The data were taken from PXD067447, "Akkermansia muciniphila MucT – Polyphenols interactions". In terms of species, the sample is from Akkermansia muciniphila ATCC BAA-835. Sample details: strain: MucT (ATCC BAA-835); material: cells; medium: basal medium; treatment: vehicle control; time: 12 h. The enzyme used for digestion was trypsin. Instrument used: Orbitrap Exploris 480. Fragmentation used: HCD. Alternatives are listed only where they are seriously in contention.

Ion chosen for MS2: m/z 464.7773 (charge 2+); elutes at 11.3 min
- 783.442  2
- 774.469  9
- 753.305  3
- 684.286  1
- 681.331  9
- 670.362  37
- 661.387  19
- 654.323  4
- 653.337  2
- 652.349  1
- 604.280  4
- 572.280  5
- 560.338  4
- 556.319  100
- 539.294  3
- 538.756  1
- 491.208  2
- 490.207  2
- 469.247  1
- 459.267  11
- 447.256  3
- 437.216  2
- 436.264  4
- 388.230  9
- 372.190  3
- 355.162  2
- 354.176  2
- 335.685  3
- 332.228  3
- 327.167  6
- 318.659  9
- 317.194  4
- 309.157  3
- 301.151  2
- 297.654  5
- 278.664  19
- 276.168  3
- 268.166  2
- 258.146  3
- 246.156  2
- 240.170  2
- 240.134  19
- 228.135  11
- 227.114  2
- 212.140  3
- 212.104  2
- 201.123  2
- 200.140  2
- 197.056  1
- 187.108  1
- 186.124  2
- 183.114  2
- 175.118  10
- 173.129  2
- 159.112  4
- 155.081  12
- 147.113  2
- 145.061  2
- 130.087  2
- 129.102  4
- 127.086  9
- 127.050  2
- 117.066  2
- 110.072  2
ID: GPITLDGKK (high)
Error: +1.2 ppm
Explained intensity: 18%
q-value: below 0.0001
Source protein: Beta-galactosidase (Amuc_1686, B2UM60)
Location: 491-499
Taxon: Akkermansia muciniphila
Peak annotations: 147.113 [y1]; 332.228 [y3]; 447.256 [y4]; 560.338 [y5]; 661.387 [y6]; 774.469 [y7]; 436.264 [y8++]; 155.081 [b2]; 268.166 [b3]; 129.102 [y1-H2O]; 130.087 [y1-NH3]; 127.086 [a2]; 240.170 [a3]
Likely co-fragmented peptide: GSINPAAAAR, 2+, precursor 464.25. Ions: 145.061 [b2]; 175.118 [y1]; 246.156 [y2]; 258.146 [b3]; 317.194 [y3]; 372.190 [b4]; 388.230 [y4]; 459.267 [y5]; 556.319 [y6]; 670.362 [y7]; 783.442 [y8]